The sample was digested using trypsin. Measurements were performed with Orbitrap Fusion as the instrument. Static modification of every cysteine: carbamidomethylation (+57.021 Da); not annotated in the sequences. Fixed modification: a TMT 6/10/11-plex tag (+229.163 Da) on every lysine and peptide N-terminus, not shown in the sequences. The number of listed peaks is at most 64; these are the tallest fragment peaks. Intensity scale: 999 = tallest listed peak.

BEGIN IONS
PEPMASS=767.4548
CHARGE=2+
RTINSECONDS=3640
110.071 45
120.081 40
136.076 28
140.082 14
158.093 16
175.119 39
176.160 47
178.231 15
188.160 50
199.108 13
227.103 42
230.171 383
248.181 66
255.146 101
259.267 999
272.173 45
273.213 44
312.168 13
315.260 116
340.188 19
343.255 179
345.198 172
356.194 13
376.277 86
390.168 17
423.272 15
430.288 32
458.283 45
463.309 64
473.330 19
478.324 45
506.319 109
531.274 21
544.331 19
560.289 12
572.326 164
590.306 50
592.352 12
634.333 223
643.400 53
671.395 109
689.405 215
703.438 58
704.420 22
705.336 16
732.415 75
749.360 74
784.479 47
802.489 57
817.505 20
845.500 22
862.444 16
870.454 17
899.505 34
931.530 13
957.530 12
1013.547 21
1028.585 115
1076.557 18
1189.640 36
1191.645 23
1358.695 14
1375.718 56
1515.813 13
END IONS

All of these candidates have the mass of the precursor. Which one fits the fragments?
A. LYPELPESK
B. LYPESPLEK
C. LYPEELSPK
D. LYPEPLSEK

Choose A, LYPELPESK. Matching b and y ions: 12 for A, 8 for B, 9 for C and 9 for D.

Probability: 90%
Annotated peaks:
136.08	imm Y
230.17	whole tag
315.26	a(1)+
340.19	internal-PEL
343.26	b(1)+
376.28	y(1)+
390.17	internal-YPE
463.31	y(2)+
478.32	a(2)+
506.32	b(2)+
592.35	y(3)+
671.40	y(4)-H2O+
689.41	y(4)+
704.42	a(4)+
732.42	b(4)+
784.48	y(5)-H2O+
802.49	y(5)+
817.51	a(5)+
845.50	b(5)+
931.53	y(6)+
1028.59	y(7)+
1191.65	y(8)+